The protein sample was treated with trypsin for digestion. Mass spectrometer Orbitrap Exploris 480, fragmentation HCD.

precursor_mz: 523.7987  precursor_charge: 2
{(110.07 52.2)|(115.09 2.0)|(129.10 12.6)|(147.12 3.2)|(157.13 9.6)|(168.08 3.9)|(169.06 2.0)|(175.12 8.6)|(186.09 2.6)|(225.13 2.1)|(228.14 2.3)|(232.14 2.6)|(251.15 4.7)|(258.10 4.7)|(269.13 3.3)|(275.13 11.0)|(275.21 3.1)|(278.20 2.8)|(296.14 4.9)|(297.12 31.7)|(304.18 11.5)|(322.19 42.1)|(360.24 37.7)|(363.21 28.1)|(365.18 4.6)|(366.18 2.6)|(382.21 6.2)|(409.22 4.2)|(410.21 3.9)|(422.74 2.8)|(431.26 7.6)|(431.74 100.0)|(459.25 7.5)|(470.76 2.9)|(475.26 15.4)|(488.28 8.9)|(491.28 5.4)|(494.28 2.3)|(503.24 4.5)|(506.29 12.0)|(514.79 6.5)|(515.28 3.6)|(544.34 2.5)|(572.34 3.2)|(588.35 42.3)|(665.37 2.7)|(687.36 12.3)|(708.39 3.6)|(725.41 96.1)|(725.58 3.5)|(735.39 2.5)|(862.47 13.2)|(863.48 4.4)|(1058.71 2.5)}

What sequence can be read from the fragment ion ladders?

The neutral mass is 1045.583 Da for the 2+ precursor at m/z 523.7987.

For the y series, read from the C-terminus and start from water plus a proton (19.018):
y1 175.12: +156.10 = R
y2 232.14: +57.02 = G
y3 360.24: +128.10 = K
y4 475.26: +115.02 = D
y5 588.35: +113.09 = L/I
y6 725.41: +137.06 = H
y7 862.47: +137.06 = H
From the last y ion up to MH+: 184.12 = a gap that fits A + L/I (order open)

Take a proton (1.007) as the start and read the b series from the N-terminus:
b? 322.19: +321.18 = an unassigned stretch
b? 459.25: +137.06 = H
b? 572.34: +113.09 = L/I
b? 687.36: +115.02 = D
The gap from the last b ion to the whole peptide (MH+, less water) is 341.22, which corresponds to an unassigned stretch

So far the sequence reads [184.12]HHLDKGR, with masses in place of the unread parts. L = Leu or Ile.

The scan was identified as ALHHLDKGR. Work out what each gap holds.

- AL: calculated 184.121, observed 184.12
Total: 1045.578 Da calculated, 1045.583 Da from the precursor.

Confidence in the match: near certain
Fragment ions: {"110.07": "immonium H", "157.13": "a2", "175.12": "y1", "232.14": "y2", "251.15": "internal LH", "275.13": "internal HH", "304.18": "b3-H2O", "322.19": "b3", "360.24": "y3", "363.21": "y6 2+", "366.18": "internal HLD", "431.26": "a4", "431.74": "y7 2+", "459.25": "b4", "475.26": "y4", "488.28": "y8 2+", "503.24": "internal HHLD", "514.79": "p-H2O 2+", "515.28": "p-NH3 2+", "544.34": "a5", "572.34": "b5", "588.35": "y5", "687.36": "b6", "708.39": "y6-NH3", "725.41": "y6", "862.47": "y7"}